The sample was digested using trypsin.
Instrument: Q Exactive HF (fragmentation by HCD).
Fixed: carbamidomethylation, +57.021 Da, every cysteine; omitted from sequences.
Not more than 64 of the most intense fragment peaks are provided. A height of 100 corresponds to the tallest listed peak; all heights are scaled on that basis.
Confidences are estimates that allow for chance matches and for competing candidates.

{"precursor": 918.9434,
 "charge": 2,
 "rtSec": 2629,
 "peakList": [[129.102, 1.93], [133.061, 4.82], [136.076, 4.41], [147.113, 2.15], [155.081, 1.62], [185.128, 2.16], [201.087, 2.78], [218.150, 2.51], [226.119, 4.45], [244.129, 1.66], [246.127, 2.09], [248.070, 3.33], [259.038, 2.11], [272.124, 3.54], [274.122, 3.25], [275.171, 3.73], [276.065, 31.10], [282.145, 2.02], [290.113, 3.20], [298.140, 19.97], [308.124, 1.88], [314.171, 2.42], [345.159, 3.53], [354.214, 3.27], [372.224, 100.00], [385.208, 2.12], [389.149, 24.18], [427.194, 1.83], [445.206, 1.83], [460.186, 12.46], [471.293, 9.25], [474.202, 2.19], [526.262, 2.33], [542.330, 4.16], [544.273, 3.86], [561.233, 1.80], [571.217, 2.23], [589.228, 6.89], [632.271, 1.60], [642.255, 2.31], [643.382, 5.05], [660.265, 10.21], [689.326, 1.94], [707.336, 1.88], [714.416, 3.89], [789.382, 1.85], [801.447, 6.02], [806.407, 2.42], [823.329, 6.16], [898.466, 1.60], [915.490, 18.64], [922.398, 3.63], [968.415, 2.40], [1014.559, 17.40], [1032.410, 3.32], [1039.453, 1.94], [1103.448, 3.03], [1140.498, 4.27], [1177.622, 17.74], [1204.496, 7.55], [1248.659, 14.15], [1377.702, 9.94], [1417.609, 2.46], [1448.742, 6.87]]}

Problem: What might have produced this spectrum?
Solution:
1. DCLAEAYVNSATAVPGAK | 99%

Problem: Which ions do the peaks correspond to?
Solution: 147.113 (y1), 218.150 (y2), 275.171 (y3), 372.224 (y4), 471.293 (y5), 542.330 (y6), 643.382 (y7), 714.416 (y8), 801.447 (y9), 915.490 (y10), 1014.559 (y11), 1177.622 (y12), 1248.659 (y13), 1377.702 (y14), 1448.742 (y15), 276.065 (b2), 389.149 (b3), 460.186 (b4), 589.228 (b5), 660.265 (b6), 823.329 (b7), 922.398 (b8), 129.102 (y1-H2O), 354.214 (y4-H2O), 898.466 (y10-NH3), 571.217 (b5-H2O), 642.255 (b6-H2O), 248.070 (a2), 561.233 (a5), 632.271 (a6), 155.081 (internal PG), 185.128 (internal LA), 201.087 (internal AE), 226.119 (internal PGA), 244.129 (internal ATA), 246.127 (internal CL-CO), 272.124 (internal AEA), 274.122 (internal CL), 314.171 (internal LAE), 345.159 (internal CLA), 385.208 (internal LAEA), 474.202 (internal CLAE), 136.076 (immonium Y)
Probably co-isolated: GSYLNVTAGTMEEM[+15.9949]YR, charge 2, m/z 919.41; its peaks: 308.124 (b3), 806.407 (b8), 1032.410 (y8), 1103.448 (y9), 1204.496 (y10), 1417.609 (y12)